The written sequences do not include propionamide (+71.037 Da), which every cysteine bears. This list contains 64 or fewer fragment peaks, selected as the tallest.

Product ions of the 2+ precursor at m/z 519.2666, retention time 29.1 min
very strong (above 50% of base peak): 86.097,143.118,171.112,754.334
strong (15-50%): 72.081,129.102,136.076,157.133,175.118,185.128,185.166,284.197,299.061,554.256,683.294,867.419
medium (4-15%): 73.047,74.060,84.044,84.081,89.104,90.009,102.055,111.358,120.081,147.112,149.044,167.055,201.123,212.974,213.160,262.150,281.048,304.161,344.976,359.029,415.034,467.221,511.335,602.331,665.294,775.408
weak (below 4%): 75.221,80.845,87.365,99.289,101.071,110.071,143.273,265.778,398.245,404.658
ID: AVLAESYER
Reliability: high, 99%
Not ruled out: none
Molecular formula: C45H72N12O16; Theoretical neutral mass: 1036.5189 Da; Precursor error: -0.3 ppm; Matched intensity: 73%; Bond coverage: 7 of 8; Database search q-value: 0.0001; Protein match: Cytoplasmic aconitate hydratase (ACO1, Q0VCU1); Residues: 794-802; Observed mass: 1036.519 Da
Peak labels: 72.081: imm. V; 84.044: imm. E-H2O; 86.097: imm. L/I; 102.055: imm. E; 136.076: imm. Y; 143.118: a2; 157.133: int. LA-CO; 171.112: b2; 175.118: y1; 185.128: int. LA; 185.166: int. VL-CO; 213.160: int. VL; 284.197: b3; 304.161: y2; 467.221: y3; 554.256: y4; 665.294: y5-H2O; 683.294: y5; 754.334: y6; 867.419: y7

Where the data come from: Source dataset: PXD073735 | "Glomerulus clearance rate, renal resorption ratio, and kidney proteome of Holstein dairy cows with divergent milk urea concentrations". The sample under study is from Bos taurus. Experimental condition: strain: German Holstein; material: kidney cortex and medulla; medium: total mixed ration, 15% crude protein. The proteins were cleaved with trypsin. Instrument = Q Exactive HF.